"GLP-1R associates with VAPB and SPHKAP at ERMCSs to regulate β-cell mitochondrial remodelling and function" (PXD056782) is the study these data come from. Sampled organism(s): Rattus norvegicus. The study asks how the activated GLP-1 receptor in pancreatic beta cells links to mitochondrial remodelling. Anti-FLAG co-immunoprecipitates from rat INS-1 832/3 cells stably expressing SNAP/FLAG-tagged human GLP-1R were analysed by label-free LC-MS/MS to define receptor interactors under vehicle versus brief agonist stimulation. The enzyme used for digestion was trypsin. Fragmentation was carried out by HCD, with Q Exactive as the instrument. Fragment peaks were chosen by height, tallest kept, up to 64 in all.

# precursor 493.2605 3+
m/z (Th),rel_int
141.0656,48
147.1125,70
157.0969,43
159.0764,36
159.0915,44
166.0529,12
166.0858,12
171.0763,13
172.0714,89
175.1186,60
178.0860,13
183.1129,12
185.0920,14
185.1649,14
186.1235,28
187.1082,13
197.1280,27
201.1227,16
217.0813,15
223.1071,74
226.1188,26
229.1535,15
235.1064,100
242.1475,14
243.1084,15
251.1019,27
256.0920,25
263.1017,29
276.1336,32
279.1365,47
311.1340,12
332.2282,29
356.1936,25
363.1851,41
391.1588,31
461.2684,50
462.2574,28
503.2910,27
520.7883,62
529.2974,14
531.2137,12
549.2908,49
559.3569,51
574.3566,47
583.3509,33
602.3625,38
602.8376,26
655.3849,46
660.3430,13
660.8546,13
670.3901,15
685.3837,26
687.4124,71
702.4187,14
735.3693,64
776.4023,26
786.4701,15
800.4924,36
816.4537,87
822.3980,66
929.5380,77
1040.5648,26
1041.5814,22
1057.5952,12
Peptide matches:
#1 GTDFQLNQLQ[Deamidated]GKK - confident
Chemical formula: C64H104N18O22
Matched intensity: 33%
Bonds covered: 10 of 12
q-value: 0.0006
Measured neutral mass: 1476.760 Da
Order taken from the database: G1-T2, G11-K12
Peaks accounted for: 141.0656 b2-H2O; 147.1125 y1; 159.0764 b2; 256.0920 b3-H2O; 332.2282 y3; 356.1936 internal QLN; 391.1588 internal DFQ; 461.2684 y4; 520.7883 y9-NH3²⁺; 529.2974 y9²⁺; 531.2137 b5-H2O; 574.3566 y5; 602.8376 y10²⁺; 660.3430 y11²⁺; 685.3837 y6-NH3; 702.4187 y6; 816.4537 y7; 929.5380 y8; 1040.5648 y9-NH3; 1057.5952 y9